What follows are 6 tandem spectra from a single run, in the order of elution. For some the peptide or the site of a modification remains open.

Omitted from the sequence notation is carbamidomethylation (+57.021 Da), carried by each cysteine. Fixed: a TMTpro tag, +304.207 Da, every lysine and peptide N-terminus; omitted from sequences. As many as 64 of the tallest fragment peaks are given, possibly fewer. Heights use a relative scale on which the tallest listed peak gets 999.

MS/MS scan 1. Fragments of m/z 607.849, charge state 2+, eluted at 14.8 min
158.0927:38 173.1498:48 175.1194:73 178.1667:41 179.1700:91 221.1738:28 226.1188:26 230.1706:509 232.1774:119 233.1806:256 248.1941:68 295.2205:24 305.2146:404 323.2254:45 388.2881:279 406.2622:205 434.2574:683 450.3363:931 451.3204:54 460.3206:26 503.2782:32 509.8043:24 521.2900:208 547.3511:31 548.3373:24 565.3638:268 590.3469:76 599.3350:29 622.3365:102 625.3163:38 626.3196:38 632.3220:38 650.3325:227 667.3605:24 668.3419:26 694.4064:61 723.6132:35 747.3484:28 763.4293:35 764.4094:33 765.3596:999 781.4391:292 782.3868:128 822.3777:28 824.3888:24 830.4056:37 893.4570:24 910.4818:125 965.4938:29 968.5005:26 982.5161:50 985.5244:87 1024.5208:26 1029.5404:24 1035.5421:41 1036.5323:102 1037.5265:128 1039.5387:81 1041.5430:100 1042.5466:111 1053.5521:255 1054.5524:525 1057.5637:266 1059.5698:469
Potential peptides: not identified

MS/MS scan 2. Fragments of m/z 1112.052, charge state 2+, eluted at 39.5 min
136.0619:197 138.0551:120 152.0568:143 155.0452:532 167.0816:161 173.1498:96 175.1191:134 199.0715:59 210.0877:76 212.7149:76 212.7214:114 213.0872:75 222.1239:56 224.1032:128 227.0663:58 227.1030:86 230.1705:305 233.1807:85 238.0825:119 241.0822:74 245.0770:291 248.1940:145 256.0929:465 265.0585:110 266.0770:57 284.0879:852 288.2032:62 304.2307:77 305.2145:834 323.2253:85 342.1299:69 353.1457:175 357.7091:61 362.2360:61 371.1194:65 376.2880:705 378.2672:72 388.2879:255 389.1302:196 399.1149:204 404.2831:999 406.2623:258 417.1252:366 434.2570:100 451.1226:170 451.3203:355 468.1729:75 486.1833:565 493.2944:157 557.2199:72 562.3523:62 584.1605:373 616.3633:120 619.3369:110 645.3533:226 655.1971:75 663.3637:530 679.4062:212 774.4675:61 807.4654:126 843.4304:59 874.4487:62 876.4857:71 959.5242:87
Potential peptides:
1. VPDEEATTTS[Phospho]GAGGNK isolated at M+1	low
2. VPDEEAT[Phospho]TTSGAGGNK isolated at M+1	very low
3. VPDEEATT[Phospho]TSGAGGNK isolated at M+1	very low
Peaks accounted for (best match): 305.2145 (cleaved tag); 342.1299 (int(PDE)); 376.2880 (a1); 404.2831 (b1); 451.3203 (y1); 616.3633 (b3); 679.4062 (y4); 807.4654 (y6); 874.4487 (b5); 876.4857 (y7-H3PO4)

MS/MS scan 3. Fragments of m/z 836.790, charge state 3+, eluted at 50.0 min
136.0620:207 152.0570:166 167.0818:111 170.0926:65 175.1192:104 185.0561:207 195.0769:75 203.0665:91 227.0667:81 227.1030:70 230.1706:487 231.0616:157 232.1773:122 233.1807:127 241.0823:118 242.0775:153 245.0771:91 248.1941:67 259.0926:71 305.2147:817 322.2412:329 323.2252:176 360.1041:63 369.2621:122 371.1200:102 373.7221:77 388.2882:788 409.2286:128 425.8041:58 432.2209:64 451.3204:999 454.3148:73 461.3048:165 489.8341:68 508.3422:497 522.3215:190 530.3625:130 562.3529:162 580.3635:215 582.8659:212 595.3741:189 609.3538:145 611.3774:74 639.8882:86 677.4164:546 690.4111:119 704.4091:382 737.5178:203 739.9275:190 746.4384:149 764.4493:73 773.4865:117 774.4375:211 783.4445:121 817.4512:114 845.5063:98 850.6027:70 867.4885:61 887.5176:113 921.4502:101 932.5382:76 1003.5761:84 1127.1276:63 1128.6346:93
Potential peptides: unidentified

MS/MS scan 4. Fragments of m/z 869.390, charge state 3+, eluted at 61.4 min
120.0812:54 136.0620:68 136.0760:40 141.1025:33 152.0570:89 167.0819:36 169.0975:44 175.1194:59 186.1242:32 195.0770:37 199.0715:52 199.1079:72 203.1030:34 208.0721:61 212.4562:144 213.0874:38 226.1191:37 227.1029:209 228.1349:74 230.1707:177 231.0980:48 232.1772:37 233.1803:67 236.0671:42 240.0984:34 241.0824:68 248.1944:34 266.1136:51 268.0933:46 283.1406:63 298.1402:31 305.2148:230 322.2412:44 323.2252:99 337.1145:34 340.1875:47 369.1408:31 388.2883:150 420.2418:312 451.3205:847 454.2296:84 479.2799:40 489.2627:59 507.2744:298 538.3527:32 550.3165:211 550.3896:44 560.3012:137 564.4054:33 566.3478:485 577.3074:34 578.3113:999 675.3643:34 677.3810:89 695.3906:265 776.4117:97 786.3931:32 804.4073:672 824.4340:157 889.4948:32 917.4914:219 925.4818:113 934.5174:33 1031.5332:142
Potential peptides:
1. DSAPELNVS[Phospho]S[Phospho]SETEEDK isolated at M+1	low
2. DSAPELNVS[Phospho]SS[Phospho]ETEEDK isolated at M+1	very low
3. DSAPELNVSS[Phospho]S[Phospho]ETEEDK isolated at M+1	very low
Species: Mus musculus
Peaks accounted for (best match): 141.1025 (int(AP-CO)); 169.0975 (int(AP)); 199.1079 (int(PE-CO)); 203.1030 (int(ET-CO)); 213.0874 (int(ET-H2O)); 227.1029 (int(PE)); 228.1349 (int(LN)); 231.0980 (int(ET)); 298.1402 (int(APE)); 305.2148 (cleaved tag); 340.1875 (int(PEL)); 420.2418 (b1); 451.3205 (y1); 454.2296 (int(PELN)); 479.2799 (a2); 489.2627 (b2-H2O); 507.2744 (b2); 550.3165 (a3); 560.3012 (b3-H2O); 566.3478 (y2); 578.3113 (b3); 675.3643 (b4); 677.3810 (y3-H2O); 695.3906 (y3); 776.4117 (a5); 786.3931 (b5-H2O); 804.4073 (b5); 824.4340 (y4); 889.4948 (a6); 917.4914 (b6); 925.4818 (y5); 1031.5332 (b7)

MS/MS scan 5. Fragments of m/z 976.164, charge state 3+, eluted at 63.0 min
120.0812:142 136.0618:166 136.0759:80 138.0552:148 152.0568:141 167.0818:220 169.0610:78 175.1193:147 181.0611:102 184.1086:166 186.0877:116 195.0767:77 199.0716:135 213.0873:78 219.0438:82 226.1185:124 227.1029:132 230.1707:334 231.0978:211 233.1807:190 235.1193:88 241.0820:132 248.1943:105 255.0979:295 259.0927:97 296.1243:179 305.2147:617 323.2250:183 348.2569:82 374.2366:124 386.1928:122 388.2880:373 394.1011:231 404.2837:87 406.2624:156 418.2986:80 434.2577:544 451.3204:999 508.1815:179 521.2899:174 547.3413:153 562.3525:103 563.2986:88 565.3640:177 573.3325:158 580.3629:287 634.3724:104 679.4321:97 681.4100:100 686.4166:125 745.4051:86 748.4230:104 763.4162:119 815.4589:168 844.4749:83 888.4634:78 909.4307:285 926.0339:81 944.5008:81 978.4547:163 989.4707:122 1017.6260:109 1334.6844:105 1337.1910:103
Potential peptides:
1. ESLCDS[Phospho]PHQNLSRPLLENK isolated at M+1	medium
Peaks accounted for: 305.2147 (cleaved tag); 406.2624 (a1); 434.2577 (b1); 451.3204 (y1); 521.2899 (b2); 565.3640 (y2); 634.3724 (b3); 909.4307 (b5); 978.4547 (b6-H3PO4); 1017.6260 (y6)

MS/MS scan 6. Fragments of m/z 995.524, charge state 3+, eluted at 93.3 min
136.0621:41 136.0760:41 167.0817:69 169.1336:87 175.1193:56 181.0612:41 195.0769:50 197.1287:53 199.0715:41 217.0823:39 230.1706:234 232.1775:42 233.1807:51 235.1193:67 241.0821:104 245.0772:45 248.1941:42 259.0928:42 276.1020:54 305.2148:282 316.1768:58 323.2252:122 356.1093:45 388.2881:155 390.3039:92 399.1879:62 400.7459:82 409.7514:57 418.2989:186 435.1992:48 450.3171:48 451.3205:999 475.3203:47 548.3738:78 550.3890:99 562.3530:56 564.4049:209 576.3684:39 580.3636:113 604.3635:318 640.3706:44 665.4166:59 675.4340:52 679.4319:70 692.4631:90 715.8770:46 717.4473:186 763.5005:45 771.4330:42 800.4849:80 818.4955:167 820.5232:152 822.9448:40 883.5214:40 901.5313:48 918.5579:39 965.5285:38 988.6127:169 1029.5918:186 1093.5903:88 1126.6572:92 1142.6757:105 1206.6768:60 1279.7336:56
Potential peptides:
1. LGELTM[Oxidation]QLHPVSDSS[Phospho]PAGAQIK isolated at M+1	medium
2. LGELTM[Oxidation]QLHPVS[Phospho]DSSPAGAQIK isolated at M+1	very low
3. LGELTM[Oxidation]QLHPVSDS[Phospho]SPAGAQIK isolated at M+1	very low
Peaks accounted for (best match): 169.1336 (int(PV-CO)); 197.1287 (int(PV)); 235.1193 (int(HP)); 276.1020 (int(M[Oxidation]Q)); 305.2148 (cleaved tag); 390.3039 (a1); 399.1879 (int(PVSD)); 418.2989 (b1); 451.3205 (y1); 475.3203 (b2); 564.4049 (y2); 576.3684 (a3); 604.3635 (b3); 675.4340 (y3-NH3); 692.4631 (y3); 717.4473 (b4); 763.5005 (y4); 800.4849 (b5-H2O); 818.4955 (b5); 820.5232 (y5); 901.5313 (b6-CH4SO); 965.5285 (b6); 988.6127 (y7); 1029.5918 (b7-CH4SO); 1093.5903 (b7); 1142.6757 (b8-CH4SO); 1206.6768 (b8); 1279.7336 (b9-CH4SO)

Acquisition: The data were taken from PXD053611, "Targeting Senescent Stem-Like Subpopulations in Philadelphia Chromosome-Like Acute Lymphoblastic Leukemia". The sample was obtained from Mus musculus. The study looks for mechanisms of therapeutic escape in CRLF2-rearranged Ph-like acute lymphoblastic leukemia patient-derived xenografts treated in vivo with the JAK inhibitor ruxolitinib. Leukemia cells harvested at five treatment timepoints from two xenograft models were combined in one TMT16 phosphoproteomics pool. The pool was fractionated, and each run is one fraction. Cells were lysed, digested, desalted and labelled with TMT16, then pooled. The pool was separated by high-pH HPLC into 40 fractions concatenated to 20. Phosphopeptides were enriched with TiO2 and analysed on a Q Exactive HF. Recorded for this sample: run type: fraction series; material: leukemia cells from xenograft; health: CRLF2-rearranged Ph-like B-cell acute lymphoblastic leukemia; treatment: ruxolitinib in vivo; extract: TiO2 phosphopeptide enrichment; mixed channels: ruxolitinib 0, 3, 7, 28, 56 days in two xenograft models; fraction: 5. Digestion of the proteins employed trypsin. Instrument and fragmentation method: Q Exactive HF, HCD.